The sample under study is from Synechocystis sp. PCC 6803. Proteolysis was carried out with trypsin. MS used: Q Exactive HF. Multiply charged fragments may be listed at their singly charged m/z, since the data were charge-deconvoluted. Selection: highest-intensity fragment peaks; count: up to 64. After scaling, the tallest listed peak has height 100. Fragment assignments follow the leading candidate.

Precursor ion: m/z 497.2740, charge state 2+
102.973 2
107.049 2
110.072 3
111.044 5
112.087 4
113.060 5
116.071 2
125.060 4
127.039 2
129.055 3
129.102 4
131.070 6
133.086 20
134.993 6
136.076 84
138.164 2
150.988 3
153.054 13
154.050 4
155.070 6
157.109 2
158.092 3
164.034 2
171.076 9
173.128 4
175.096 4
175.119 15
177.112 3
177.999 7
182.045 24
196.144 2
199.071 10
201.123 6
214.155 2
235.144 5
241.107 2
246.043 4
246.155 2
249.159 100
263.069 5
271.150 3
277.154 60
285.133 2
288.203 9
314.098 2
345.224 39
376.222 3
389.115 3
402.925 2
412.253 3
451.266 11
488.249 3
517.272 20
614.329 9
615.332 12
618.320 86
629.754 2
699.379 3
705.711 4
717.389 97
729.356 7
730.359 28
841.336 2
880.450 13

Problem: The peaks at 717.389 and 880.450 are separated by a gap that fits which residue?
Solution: A gap of 163.061 fits tyrosine (Y), residue mass 163.063.

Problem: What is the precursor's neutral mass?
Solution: Using (m/z − 1.00728) × 2, the mass is 992.533 Da.

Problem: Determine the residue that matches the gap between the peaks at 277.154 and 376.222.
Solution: Gap of 99.068 observed, consistent with residue mass 99.068 for valine (V).

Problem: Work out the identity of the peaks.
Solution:
175.119  y1 +R
345.224  y3 +IG
517.272  y5 +GD
618.320  y6 +T
717.389  y7 +V
880.450  y8 +Y
277.154  b2 +LY
376.222  b3 +V
157.109  y1-H2O
158.092  y1-NH3
699.379  y7-H2O
249.159  a2
173.128  int(VT-CO)
201.123  int(VT)
112.087  immonium R-NH3
136.076  immonium Y

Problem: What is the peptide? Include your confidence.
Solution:
1. LYVTGDIGR, 0.98

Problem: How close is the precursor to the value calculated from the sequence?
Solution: The computed m/z is 497.2718; the error is therefore +4.4 ppm.